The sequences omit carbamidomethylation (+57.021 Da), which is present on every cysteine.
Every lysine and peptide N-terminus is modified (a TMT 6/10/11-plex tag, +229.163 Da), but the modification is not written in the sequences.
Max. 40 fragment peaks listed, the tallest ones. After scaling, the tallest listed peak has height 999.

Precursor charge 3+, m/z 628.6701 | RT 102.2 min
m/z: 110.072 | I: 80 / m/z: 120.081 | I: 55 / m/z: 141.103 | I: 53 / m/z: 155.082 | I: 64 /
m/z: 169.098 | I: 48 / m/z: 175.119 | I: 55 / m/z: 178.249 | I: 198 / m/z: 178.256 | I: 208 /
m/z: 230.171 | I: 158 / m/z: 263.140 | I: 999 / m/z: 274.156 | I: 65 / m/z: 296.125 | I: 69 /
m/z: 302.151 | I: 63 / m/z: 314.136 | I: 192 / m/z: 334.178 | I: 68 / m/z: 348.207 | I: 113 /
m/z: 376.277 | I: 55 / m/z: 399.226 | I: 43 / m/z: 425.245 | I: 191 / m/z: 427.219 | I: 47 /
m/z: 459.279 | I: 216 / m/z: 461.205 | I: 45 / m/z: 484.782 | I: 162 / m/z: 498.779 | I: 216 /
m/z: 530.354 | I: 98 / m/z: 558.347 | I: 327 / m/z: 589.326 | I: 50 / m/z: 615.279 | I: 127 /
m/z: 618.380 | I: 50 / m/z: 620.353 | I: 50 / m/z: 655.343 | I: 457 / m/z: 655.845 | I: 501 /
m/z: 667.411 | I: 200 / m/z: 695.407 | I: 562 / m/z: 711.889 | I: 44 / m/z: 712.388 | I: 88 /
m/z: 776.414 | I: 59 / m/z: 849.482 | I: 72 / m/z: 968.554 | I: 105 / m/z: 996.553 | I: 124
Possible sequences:
  TQVHPGFPTDLQAPF (0.99)
Modified residues: only the fixed ones | Mass error: +5.5 ppm | Bonds covered: 9 of 14 | Protein: UDP-N-acetylglucosamine 1-carboxyvinyltransferase (murA, B8FZ31) | Residues: 295-309 | Neutral mass: 1882.988 Da
What each peak is:
- 263.14: y2
- 695.41: b4
- 655.85: b10²⁺ iso1
- 655.34: b10²⁺
- 558.35: b3
- 459.28: b2
- 498.78: b7²⁺
- 667.41: a4
- 314.14: internal PTD
- 425.25: b6²⁺
- 230.17: tag ion
- 615.28: internal PGFPTD
- 996.55: b7
- 348.21: b4²⁺
- 968.55: a7
- 530.35: a3
- 110.07: Imm-H
- 849.48: b6
- 296.13: internal PTD-H2O
- 334.18: y3
- 155.08: internal PG
- 302.15: internal PGF
- 120.08: Imm-F
- 141.10: internal AP-CO
- 169.10: internal AP
- 427.22: internal PTDL
- 461.21: internal FPTD
- 711.89: b11²⁺

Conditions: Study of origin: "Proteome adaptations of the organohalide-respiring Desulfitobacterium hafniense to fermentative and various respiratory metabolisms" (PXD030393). The sample was sourced from Desulfitobacterium hafniense DCB-2. Peptides were generated by digestion with trypsin. Instrument: Orbitrap Fusion Lumos; fragmentation: HCD.